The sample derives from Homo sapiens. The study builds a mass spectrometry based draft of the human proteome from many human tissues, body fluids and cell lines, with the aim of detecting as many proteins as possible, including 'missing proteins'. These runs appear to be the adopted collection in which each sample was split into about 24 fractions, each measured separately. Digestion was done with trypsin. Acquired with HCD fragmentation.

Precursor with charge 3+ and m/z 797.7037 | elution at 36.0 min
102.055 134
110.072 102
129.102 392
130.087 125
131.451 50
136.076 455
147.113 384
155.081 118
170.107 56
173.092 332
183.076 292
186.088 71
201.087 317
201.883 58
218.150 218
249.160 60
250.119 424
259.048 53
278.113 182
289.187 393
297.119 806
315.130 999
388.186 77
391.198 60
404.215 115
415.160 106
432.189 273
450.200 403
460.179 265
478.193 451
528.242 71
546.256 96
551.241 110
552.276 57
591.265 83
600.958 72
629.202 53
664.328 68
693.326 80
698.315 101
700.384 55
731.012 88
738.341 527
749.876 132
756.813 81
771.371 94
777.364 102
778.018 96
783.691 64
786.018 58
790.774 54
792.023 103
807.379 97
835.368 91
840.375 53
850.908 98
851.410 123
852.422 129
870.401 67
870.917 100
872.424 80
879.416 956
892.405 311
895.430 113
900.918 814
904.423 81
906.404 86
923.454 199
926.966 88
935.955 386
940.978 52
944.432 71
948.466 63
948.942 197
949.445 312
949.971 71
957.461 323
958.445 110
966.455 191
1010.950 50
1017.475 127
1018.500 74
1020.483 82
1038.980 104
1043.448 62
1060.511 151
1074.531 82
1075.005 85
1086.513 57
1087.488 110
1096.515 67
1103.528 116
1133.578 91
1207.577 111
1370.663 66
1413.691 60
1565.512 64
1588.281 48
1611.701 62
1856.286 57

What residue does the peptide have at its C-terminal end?
Lysine, K.

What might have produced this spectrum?
EANYIGSDKYFHARGN[Deamidated]YDAAK
Assignment confidence: high

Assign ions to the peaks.
147.11: y1
218.15: y2
289.19: y3
404.22: y4
895.43: y8
966.46: y9
1103.53: y10
552.28: y10++
771.37: y13++
872.42: y15++
900.92: y16++
957.46: y17++
1038.98: y18++
731.01: y19+++
201.09: b2
315.13: b3
478.19: b4
1087.49: b19++
129.10: y1-H2O
130.09: y1-NH3
948.47: y9-H2O
949.45: y9-NH3
1086.51: y10-NH3
698.32: y12-H2O++
892.41: y16-NH3++
948.94: y17-NH3++
183.08: b2-H2O
297.12: b3-H2O
460.18: b4-H2O
904.42: b16-NH3++
1043.45: b18-NH3++
102.06: a1
173.09: a2
450.20: a4
792.02: p-NH3+++
186.09: int. AN
250.12: int. NY-CO
278.11: int. NY
391.20: int. NYI
110.07: imm. H
136.08: imm. Y